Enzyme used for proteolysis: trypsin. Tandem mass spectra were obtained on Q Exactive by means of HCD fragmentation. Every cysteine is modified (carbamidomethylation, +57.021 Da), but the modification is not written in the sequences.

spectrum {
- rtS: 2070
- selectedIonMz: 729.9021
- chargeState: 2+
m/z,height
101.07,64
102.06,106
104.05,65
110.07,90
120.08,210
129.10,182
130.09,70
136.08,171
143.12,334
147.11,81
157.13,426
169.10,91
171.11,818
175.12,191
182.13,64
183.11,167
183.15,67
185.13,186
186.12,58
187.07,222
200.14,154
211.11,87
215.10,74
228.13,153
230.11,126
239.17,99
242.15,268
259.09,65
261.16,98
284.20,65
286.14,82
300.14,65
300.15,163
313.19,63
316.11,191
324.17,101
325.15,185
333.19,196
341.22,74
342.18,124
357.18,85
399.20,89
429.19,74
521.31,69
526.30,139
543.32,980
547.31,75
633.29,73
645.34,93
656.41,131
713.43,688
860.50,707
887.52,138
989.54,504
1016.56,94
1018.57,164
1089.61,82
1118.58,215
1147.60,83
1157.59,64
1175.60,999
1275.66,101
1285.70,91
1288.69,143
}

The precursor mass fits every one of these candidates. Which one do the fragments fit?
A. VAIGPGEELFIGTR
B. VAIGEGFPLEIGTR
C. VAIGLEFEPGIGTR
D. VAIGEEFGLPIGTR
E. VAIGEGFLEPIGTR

VAIGEEFGLPIGTR, candidate D. Match counts for b and y ions: 8 for A, 9 for B, 8 for C, 13 for D and 10 for E.

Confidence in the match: 0.99
Annotated peaks: 1175.60 (y11) | 543.32 (y5) | 171.11 (b2) | 860.50 (y8) | 713.43 (y7) | 989.54 (y9) | 157.13 (internal AI-CO) | 143.12 (a2) | 242.15 (internal AIG) | 187.07 (internal GE) | 1118.58 (y10) | 120.08 (imm. F) | 333.19 (y3) | 316.11 (internal GEE) | 175.12 (y1) | 185.13 (internal AI) | 300.15 (internal IGE) | 1288.69 (y12) | 526.30 (y5-NH3) | 656.41 (y6) | 102.06 (imm. E) | 341.22 (b4) | 429.19 (internal IGEE) | 259.09 (internal EE) | 284.20 (b3) | 1157.59 (y11-H2O)